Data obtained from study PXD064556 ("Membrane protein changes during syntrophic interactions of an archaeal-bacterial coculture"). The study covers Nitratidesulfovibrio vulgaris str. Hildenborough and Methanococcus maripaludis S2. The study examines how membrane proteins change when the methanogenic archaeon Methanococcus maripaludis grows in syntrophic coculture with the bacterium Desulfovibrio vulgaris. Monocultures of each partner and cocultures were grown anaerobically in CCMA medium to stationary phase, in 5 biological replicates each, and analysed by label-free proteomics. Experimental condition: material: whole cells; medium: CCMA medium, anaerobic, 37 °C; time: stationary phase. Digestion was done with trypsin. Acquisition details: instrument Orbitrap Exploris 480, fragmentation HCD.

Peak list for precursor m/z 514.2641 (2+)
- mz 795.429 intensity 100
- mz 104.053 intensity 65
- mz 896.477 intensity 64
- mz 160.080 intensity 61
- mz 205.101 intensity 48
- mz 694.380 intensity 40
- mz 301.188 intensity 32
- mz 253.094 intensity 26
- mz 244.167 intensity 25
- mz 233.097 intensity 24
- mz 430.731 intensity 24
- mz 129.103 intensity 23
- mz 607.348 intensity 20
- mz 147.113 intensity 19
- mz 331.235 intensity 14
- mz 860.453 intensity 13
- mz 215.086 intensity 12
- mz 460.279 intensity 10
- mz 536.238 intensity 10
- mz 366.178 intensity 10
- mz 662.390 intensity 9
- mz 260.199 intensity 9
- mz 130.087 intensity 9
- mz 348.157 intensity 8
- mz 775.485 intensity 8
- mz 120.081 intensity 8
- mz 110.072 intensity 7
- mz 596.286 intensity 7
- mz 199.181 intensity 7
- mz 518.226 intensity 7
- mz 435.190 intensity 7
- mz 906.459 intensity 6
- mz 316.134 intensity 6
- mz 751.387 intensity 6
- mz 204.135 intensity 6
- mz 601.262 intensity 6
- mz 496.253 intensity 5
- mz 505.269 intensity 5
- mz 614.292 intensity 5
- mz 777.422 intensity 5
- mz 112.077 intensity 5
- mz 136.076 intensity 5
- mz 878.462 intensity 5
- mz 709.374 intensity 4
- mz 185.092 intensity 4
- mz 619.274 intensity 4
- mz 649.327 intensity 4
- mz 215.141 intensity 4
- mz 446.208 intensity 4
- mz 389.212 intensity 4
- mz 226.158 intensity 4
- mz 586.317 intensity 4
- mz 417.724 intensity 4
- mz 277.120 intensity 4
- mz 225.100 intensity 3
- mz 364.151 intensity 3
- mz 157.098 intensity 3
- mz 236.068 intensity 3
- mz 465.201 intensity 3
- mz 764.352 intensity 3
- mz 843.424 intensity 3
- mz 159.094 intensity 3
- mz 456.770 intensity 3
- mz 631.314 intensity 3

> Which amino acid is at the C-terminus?
That is lysine (K).

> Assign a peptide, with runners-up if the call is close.
MTTSFEALK (prob. 99%)

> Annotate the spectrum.
104.053 [immonium M] | 120.081 [immonium F] | 129.103 [y_1-H2O] | 130.087 [y_1-NH3] | 147.113 [y_1] | 205.101 [a_2] | 215.086 [b_2-H2O] | 233.097 [b_2] | 260.199 [y_2] | 277.120 [FE internal] | 316.134 [b_3-H2O] | 331.235 [y_3] | 348.157 [FEA internal] | 364.151 [SFE internal] | 389.212 [y_7-H2O++] | 435.190 [SFEA internal] | 460.279 [y_4] | 465.201 [TSFE internal] | 607.348 [y_5] | 694.380 [y_6] | 777.422 [y_7-H2O] | 795.429 [y_7] | 878.462 [y_8-H2O] | 896.477 [y_8]
Another precursor seems to contribute: DHIFTLPGK/2 at m/z 514.29, with 204.135 [y_2] | 253.094 [b_2] | 301.188 [y_3] | 366.178 [b_3] | 614.292 [b_5] | 662.390 [y_6]